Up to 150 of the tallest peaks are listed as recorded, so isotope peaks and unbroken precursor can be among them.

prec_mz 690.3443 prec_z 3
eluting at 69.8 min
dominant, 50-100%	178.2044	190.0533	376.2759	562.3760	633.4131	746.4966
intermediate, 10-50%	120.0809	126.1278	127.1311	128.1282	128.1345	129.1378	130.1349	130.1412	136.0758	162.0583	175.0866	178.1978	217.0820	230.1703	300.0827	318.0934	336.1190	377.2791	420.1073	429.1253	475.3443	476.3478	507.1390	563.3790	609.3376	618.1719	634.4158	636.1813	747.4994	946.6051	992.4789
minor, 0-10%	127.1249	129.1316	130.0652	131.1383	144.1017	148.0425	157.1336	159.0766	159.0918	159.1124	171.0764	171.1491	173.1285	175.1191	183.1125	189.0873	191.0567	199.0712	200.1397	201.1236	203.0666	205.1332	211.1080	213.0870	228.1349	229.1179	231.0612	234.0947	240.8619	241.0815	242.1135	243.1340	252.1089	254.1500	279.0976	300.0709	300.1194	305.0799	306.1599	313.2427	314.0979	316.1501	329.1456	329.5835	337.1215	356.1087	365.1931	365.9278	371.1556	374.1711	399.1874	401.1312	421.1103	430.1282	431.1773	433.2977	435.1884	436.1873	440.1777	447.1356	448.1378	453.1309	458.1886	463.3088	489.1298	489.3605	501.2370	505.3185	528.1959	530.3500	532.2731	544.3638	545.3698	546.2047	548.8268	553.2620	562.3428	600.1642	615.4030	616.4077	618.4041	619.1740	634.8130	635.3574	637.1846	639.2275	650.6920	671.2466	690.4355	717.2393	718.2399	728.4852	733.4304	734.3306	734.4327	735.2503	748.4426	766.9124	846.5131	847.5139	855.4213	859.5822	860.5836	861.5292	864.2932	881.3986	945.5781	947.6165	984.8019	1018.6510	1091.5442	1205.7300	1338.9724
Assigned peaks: y1 = 376.2759 | b1 = 190.0533 | y3 = 562.3760 | y4 = 633.4131 | y5 = 746.4966 | y4 iso1 = 634.4158 | y2 = 475.3443 | reporter = 126.1278 | y5 iso1 = 747.4994 | reporter = 129.1378 | y3 iso1 = 563.3790 | tag ion = 230.1703 | b5-H2O = 618.1719 | y1 iso1 = 377.2791 | b3 = 420.1073 | reporter = 128.1345 | internal SE = 217.0820 | reporter = 130.1412 | reporter = 128.1282 | internal DDS-H2O = 300.0827 | y2 iso1 = 476.3478 | reporter = 127.1311 | reporter = 130.1349 | internal DDS = 318.0934 | b4 = 507.1390 | b5 = 636.1813 | a1 = 162.0583 | y7 = 946.6051 | reporter = 131.1383 | internal SE-H2O = 199.0712 | internal SI = 201.1236 | b4-H2O = 489.1298 | b1 iso1 = 191.0567 | b5-H2O iso1 = 619.1740 | y6 = 859.5822 | internal DDSE = 447.1356 | b6 = 735.2503 | internal SI-CO = 173.1285 | y7 iso1 = 947.6165 | internal EV = 229.1179 | internal DS = 203.0666 | internal DD = 231.0612 | internal ST = 189.0873 | y4-H2O = 615.4030 | y6 iso1 = 860.5836 | b2-CH4SO = 241.0815 | y5-H2O = 728.4852 | internal SEV = 316.1501 | internal ST-H2O = 171.0764 | reporter = 129.1316 | y3-H2O = 544.3638 | reporter = 127.1249 | b7 = 864.2932 | b3-CH4SO = 356.1087 | b2 = 305.0799 | y10 = 1205.7300 | internal SI-H2O = 183.1125 | y4-H2O iso1 = 616.4077 | internal AS = 159.0766 | b6-H2O = 717.2393 | b5 iso1 = 637.1846 | internal DDSE iso1 = 448.1378 | b3 iso1 = 421.1103 | internal EV-H2O = 211.1080 | y3-H2O iso1 = 545.3698 | internal DSEV = 431.1773
Likeliest peptide: [Acetyl]-M[Oxidation]DDSEVESTASILASVK[TMT6plex]
Estimated confidence: 0.99
Formula: C83[13C]4H146N19[15N]O35S; Monoisotopic mass: 2068.0085 Da; Precursor error: +1.3 ppm; Explained intensity: 67%; Bond coverage: 14 of 16; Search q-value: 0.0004; Measured neutral mass: 2068.011 Da

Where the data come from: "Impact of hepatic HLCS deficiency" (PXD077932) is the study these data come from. The sample is from Mus musculus. Proteolysis was carried out with trypsin. Which instrument and fragmentation? Orbitrap Fusion Lumos and HCD.